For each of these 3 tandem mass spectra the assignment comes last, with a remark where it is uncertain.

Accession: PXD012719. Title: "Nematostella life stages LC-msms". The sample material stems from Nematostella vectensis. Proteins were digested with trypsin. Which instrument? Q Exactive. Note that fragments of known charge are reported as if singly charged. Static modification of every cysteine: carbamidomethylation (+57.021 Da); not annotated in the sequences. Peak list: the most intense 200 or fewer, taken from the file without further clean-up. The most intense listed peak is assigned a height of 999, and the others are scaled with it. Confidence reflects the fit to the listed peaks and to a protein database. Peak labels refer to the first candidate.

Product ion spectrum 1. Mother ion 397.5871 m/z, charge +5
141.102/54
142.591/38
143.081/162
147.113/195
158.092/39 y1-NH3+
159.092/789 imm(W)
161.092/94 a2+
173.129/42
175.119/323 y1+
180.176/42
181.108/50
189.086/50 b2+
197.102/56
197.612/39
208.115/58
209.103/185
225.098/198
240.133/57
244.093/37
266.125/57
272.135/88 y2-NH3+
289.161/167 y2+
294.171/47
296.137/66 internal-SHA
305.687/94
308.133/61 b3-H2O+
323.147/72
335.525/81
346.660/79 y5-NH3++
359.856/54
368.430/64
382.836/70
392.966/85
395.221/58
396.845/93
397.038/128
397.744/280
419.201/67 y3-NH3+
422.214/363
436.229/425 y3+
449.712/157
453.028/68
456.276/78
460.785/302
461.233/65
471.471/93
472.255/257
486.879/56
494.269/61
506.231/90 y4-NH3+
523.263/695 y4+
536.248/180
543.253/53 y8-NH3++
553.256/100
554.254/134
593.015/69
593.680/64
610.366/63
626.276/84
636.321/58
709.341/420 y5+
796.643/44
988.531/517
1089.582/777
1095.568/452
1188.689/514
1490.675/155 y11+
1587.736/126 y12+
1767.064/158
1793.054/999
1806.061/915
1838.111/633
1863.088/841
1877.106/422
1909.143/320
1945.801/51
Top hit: TSHAPHNHQQHWSFNR
Estimated probability: 99%
Formula: C86H118N32O24
Calculated mass: 1982.8997 Da
Cleavages seen: 8 of 15

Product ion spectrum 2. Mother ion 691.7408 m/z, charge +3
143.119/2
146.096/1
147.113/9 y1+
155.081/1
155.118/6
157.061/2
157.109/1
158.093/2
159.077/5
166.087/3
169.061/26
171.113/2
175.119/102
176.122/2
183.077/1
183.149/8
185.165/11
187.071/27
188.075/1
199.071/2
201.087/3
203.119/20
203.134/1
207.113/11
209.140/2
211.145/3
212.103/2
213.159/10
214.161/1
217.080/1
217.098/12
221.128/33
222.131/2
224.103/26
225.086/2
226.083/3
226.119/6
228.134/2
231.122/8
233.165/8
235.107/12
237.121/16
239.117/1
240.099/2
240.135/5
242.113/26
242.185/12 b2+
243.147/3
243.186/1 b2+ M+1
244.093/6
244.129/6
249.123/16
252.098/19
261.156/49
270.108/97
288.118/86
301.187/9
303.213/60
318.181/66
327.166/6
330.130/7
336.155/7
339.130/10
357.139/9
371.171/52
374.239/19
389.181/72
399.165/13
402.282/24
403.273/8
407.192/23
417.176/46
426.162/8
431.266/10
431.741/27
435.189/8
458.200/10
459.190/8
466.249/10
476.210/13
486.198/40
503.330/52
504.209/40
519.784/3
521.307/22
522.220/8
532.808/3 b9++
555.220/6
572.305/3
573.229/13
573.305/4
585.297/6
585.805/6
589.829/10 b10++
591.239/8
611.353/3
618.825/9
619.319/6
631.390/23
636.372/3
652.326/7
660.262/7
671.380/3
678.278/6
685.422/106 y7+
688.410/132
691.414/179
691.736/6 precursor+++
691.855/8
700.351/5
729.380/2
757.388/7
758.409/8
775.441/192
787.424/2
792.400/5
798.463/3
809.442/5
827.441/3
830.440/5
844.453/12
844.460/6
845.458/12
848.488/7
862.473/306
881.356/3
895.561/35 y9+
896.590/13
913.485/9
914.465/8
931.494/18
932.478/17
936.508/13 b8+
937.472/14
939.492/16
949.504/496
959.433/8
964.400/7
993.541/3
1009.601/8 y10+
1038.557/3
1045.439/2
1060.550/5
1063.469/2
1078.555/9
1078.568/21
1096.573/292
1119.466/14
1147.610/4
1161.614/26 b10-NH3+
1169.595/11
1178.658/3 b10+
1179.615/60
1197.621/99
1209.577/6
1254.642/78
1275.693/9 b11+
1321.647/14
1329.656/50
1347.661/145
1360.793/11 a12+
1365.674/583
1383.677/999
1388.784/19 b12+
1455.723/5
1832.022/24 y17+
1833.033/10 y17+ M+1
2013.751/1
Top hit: LKHVETVEKNPLPSAAVLK
Estimated probability: 60%

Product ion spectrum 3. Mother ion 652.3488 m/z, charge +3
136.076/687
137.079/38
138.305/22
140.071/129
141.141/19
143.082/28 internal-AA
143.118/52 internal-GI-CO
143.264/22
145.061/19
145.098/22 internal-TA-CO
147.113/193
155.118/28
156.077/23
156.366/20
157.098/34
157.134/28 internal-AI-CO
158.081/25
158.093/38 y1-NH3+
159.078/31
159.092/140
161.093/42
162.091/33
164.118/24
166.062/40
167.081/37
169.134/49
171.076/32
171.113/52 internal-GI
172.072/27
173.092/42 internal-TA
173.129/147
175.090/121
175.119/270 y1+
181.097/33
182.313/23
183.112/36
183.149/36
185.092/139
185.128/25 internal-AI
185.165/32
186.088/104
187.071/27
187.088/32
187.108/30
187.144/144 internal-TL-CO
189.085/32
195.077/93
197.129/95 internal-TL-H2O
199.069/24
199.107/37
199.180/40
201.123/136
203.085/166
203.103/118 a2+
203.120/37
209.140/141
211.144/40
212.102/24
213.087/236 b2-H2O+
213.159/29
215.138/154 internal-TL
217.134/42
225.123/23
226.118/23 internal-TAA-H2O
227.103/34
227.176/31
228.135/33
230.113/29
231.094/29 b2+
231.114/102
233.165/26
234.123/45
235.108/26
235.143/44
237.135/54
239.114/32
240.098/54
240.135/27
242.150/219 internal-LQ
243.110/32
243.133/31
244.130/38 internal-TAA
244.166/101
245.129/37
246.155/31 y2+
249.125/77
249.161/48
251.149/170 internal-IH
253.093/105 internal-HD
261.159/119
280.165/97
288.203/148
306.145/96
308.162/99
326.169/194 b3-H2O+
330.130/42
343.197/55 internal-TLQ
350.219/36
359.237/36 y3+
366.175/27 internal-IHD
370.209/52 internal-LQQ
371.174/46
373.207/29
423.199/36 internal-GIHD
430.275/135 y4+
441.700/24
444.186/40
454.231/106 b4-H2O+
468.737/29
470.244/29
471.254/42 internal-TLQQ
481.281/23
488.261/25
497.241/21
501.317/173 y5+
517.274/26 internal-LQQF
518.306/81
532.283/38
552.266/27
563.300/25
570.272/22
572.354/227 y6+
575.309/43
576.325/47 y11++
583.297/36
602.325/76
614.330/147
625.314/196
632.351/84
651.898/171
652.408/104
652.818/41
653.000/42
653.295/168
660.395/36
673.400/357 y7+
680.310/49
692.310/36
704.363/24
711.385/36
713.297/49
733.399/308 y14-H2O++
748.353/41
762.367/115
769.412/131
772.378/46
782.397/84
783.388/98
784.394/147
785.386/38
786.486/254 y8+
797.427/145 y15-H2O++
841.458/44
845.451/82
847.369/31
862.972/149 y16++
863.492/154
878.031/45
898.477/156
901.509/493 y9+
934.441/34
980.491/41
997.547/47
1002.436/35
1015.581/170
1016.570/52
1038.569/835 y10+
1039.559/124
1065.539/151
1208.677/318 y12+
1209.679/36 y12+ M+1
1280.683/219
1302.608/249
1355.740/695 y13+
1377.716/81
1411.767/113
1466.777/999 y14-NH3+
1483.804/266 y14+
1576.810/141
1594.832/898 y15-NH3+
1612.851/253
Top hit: ETLQQFGIHDITAAAIAR
Estimated probability: 99%
Formula: C86H139N25O27
Calculated mass: 1954.0272 Da
Cleavages seen: 15 of 17